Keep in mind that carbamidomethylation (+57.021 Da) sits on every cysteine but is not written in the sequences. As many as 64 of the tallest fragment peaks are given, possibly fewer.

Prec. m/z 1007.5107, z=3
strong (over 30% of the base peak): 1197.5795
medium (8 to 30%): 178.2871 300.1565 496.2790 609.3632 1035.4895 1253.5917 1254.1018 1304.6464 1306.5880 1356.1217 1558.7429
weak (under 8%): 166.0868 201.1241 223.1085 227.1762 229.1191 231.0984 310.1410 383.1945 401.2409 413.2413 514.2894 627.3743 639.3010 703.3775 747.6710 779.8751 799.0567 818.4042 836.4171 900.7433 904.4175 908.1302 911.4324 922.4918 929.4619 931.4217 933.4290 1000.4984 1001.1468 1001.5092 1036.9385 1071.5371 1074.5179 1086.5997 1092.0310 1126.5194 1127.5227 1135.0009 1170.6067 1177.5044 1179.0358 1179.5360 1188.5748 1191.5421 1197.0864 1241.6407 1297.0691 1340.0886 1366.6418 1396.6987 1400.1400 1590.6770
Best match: DIALTIPNLPADEVPVGKDEN[+0.9840]DNVEVSR (probable)
Elemental formula: C129H210N34O49
Matched intensity: 57%
Bonds covered: 12 of 27
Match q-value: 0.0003
Species: Escherichia coli
Measured neutral mass: 3019.510 Da
Residues the ladder does not order: D1-I2, P7-N8, P10-V14, P15-K18, D19-E20, N23-R28
Matched peaks:
* 201.1241 = a2
* 229.1191 = b2
* 300.1565 = b3
* 413.2413 = b4
* 496.2790 = b5-H2O
* 514.2894 = b5
* 609.3632 = b6-H2O
* 627.3743 = b6
* 703.3775 = y6
* 779.8751 = y14^2
* 818.4042 = y7
* 933.4290 = y8
* 1001.5092 = prec-H2O^3
* 1035.4895 = y19^2
* 1092.0310 = y20^2
* 1177.5044 = y10
* 1188.5748 = y22-H2O^2
* 1197.5795 = y22^2
* 1304.6464 = y24^2
* 1396.6987 = y26^2
* 1558.7429 = y14

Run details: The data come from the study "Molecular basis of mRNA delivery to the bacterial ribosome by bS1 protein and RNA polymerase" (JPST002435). The sample is from Escherichia coli. Conditions of this sample: fraction: peptide SEC fraction 7. The digesting enzyme was trypsin. Instrument: Orbitrap Fusion Lumos; fragmentation: HCD.